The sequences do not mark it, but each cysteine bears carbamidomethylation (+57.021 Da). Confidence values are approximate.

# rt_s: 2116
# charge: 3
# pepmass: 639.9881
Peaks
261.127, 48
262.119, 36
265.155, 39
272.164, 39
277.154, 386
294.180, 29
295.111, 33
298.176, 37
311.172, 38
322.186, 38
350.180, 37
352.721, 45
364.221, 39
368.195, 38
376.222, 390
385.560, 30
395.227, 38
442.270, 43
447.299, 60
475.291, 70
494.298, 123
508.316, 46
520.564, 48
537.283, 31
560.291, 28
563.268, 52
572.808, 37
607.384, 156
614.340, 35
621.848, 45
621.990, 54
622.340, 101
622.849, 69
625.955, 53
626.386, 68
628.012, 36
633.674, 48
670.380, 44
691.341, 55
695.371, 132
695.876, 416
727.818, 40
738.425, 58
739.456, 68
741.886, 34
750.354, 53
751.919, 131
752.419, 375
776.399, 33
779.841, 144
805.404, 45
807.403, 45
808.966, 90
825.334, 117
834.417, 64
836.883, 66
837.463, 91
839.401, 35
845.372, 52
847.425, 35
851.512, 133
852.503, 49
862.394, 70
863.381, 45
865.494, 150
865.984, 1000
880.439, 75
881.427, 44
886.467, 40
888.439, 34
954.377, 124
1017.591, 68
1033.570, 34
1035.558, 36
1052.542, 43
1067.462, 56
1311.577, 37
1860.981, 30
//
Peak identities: 563.268 -> y5, 825.334 -> y7 +DM[+15.9949], 954.377 -> y8 +E, 1067.462 -> y9 +L, 1311.577 -> y11 +PF, 508.316 -> b5, 607.384 -> b6 +V, 851.512 -> b8 +PF
Proposed sequence: IPPTVVPFLEDM[+15.9949]SDDVK
Certainty: 0.90
Formula: C86H136N18O29S; Calculated monoisotopic mass: 1916.9441 Da; Bond coverage: 6 of 16; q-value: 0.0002; From protein: Conserved domain protein (MXAN_3291, Q1D783); Location: 153-169; Organism: Myxococcus xanthus; Order not shown by the fragments: I1-V5, P7-F8, D11-M12, S13-K17

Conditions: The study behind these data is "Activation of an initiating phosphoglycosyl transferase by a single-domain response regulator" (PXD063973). The sample is from Myxococcus xanthus DK 1622. Sample details: strain: DK1622 background; material: cells. The enzyme used for digestion was trypsin. MS2 spectra: HCD, acquired on Orbitrap Exploris 480.